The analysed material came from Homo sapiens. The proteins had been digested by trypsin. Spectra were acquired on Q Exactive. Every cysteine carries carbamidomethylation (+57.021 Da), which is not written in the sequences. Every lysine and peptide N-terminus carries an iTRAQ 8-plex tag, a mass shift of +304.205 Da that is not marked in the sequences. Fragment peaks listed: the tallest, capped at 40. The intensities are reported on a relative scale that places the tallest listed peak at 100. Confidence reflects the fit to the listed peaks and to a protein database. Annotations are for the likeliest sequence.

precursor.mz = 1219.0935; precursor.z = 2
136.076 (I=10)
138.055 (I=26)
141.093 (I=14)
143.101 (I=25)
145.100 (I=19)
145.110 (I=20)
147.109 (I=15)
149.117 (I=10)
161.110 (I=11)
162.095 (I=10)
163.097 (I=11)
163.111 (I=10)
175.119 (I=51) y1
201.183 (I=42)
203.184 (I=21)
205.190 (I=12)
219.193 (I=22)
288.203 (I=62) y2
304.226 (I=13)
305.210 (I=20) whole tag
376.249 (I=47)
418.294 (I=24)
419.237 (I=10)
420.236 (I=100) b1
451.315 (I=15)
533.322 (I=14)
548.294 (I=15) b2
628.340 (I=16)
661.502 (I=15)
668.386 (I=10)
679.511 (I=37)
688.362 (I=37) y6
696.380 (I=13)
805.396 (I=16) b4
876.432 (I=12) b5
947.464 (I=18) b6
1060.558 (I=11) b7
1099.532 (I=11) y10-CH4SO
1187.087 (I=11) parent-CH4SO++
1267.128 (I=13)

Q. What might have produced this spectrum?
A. DQQEAALVDM[Oxidation]VNDGVEDLR (99%)

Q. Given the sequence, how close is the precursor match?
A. Referenced to the computed m/z of 1219.0945, the error is -0.9 ppm.

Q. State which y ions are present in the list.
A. y1, y2 and y6.